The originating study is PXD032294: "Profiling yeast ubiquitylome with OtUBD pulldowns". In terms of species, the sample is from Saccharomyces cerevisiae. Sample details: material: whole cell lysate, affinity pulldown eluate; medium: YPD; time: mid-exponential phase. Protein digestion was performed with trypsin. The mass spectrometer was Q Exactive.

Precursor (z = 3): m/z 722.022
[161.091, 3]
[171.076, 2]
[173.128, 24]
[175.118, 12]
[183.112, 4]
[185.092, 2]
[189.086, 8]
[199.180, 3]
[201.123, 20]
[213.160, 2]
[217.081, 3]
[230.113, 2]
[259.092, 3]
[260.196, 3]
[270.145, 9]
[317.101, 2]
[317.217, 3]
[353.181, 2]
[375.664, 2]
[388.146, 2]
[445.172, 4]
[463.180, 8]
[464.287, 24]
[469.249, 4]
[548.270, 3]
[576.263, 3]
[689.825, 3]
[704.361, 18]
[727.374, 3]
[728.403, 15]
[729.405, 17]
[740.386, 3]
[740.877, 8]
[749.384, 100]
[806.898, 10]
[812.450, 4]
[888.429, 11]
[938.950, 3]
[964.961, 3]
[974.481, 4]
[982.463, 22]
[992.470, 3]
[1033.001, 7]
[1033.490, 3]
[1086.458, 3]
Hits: {"VTSTYDPTTNYSSTTTLRR": "90%"}
Matched intensity: 62%
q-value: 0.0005
Species: Saccharomyces cerevisiae
Interpreted peaks: 161.09 (TS-CO internal), 171.08 (TS-H2O internal), 173.13 (a2), 175.12 (y1), 183.11 (b2-H2O), 189.09 (TS internal), 201.12 (b2), 270.15 (b3-H2O), 740.39 (y13-H2O++), 740.88 (y13-NH3++), 749.38 (y13++), 806.90 (y14++), 888.43 (y15++), 938.95 (y16++), 982.46 (y17++), 1033.00 (y18++)